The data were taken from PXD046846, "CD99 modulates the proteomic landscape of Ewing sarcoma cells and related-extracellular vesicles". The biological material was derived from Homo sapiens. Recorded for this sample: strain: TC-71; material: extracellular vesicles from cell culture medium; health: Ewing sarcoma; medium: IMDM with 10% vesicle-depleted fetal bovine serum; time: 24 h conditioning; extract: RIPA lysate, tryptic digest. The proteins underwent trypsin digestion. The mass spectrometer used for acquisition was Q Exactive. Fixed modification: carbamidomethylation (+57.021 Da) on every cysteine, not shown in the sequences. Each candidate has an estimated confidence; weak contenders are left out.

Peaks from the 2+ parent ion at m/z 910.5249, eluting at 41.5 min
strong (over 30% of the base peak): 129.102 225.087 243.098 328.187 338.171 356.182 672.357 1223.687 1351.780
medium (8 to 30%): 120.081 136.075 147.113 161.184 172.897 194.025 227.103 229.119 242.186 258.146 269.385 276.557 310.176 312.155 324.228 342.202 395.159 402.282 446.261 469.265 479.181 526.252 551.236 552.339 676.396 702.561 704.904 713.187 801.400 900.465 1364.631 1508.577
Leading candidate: [Delta:H(2)C(2)]-DTIIKPLLVEPEGLEK
Confidence in the match: favoured
Neutral mass: 1819.035 Da
What each peak is:
147.113 → y1
446.261 → y4
672.357 → y6
801.400 → y7
900.465 → y8
1223.687 → y11
1351.780 → y12
676.396 → y12++
243.098 → b2
356.182 → b3
469.265 → b4
129.102 → y1-H2O
258.146 → y2-H2O
225.087 → b2-H2O
338.171 → b3-H2O
328.187 → a3
227.103 → internal EP
229.119 → internal VE
242.186 → internal IK
324.228 → internal PLL
342.202 → internal LVE
526.252 → internal PEGLE
552.339 → internal PLLVE